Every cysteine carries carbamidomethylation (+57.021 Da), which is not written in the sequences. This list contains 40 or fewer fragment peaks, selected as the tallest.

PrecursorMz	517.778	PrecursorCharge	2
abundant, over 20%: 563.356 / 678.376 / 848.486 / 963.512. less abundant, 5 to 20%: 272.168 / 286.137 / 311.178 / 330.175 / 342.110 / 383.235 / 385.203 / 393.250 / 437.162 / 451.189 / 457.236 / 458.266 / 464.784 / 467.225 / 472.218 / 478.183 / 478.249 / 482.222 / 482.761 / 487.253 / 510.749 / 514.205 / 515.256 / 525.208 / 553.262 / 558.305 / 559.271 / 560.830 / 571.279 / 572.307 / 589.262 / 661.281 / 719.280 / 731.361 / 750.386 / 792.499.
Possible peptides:
  ADGLN(+0.98)VAVFK [almost certain]
Mods: deamidation on N5
Chemical formula: C47H75N11O15
Cleavages seen: 6 of 9
Source protein: DUF3576 domain-containing protein (CCNA_03864, A0A0H3CEJ8)
Location: 126-135
Stretches of unproven order: G3-L4, V8-K10
Fragment assignments: 678.376 is y6, 848.486 is y8, 563.356 is y5, 963.512 is y9, 393.250 is y3, 571.279 is b6, 286.137 is int. DGL, 553.262 is b6-H2O

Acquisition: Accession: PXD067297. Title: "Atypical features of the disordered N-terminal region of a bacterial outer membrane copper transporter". Derived from Caulobacter vibrioides NA1000. Caulobacter vibrioides strains with mutated or truncated PcoB (outer membrane copper transporter) and PcoA were compared by proteomics of periplasmic/outer membrane fractions. The study asks how the PcoB N-terminal domain affects PcoA and PcoB abundance and stability. Sample details: strain: NA1000; medium: PYE. The protease here was trypsin. Tandem mass spectra were obtained on timsTOF Pro.